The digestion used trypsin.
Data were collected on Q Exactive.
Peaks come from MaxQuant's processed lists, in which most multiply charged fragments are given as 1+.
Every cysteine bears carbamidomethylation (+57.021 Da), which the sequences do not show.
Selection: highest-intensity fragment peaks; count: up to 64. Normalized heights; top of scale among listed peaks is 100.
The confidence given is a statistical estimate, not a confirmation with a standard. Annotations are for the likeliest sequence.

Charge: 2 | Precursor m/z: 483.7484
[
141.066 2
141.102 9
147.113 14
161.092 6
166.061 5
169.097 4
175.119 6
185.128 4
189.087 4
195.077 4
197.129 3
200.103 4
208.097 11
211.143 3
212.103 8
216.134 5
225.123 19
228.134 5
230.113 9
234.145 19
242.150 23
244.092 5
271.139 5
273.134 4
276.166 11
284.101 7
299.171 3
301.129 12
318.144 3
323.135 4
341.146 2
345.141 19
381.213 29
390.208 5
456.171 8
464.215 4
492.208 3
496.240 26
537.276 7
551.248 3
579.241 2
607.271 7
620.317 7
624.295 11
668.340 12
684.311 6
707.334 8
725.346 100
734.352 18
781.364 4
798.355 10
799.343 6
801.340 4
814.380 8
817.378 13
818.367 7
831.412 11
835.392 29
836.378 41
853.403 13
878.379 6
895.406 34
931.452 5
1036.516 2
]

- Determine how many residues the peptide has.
  8 amino acid residues.

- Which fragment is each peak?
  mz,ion
147.113,y_1
234.145,y_2
381.213,y_3
496.240,y_4
624.295,y_5
725.346,y_6
853.403,y_7
242.150,b_2
216.134,y_2-H2O
607.271,y_5-NH3
707.334,y_6-H2O
835.392,y_7-H2O
836.378,y_7-NH3
225.123,b_2-NH3
212.103,int(QT-H2O)
230.113,int(QT)
244.092,int(QD)
345.141,int(TQD)
492.208,int(TQDF)

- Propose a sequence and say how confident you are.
    LQTQDFSK - 99%

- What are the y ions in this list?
  y1, y2, y3, y4, y5, y6 and y7.